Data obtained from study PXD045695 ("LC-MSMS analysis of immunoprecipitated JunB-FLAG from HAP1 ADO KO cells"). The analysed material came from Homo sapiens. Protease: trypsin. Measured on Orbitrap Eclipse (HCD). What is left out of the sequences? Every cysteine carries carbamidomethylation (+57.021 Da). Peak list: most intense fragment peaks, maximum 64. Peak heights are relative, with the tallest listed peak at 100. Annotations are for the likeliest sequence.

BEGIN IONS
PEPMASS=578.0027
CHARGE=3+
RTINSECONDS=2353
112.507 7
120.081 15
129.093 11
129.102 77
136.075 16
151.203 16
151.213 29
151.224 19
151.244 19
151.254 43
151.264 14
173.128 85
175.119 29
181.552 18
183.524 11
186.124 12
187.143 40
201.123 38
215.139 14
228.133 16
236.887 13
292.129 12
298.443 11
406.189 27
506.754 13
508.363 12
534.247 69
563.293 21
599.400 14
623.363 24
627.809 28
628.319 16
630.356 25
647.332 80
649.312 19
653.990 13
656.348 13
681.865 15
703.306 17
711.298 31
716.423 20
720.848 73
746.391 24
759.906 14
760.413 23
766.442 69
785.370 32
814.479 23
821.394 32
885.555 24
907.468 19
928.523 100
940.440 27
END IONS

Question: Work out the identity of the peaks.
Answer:
175.119: y1 +R
406.189: y3 +AC
534.247: y4 +Q
647.332: y5 +I
760.413: y6 +I
623.363: y10^2+
766.442: y13^2+ +TGK
201.123: b2 +SL
814.479: y14-NH3^2+
173.128: a2
120.081: imm F

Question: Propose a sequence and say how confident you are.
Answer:
#1 SLTGKPKLFIIQACR 99%

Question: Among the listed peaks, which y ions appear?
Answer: y1, y3, y4, y5, y6, y10 and y13.

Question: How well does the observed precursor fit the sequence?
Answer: The calculated m/z equals 578.0028; accordingly, the error equals -0.2 ppm.

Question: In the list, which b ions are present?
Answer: b2.

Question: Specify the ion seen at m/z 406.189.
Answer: m/z 406.189 corresponds to y3, i.e. the last 3 residues (ACR), charge 1+.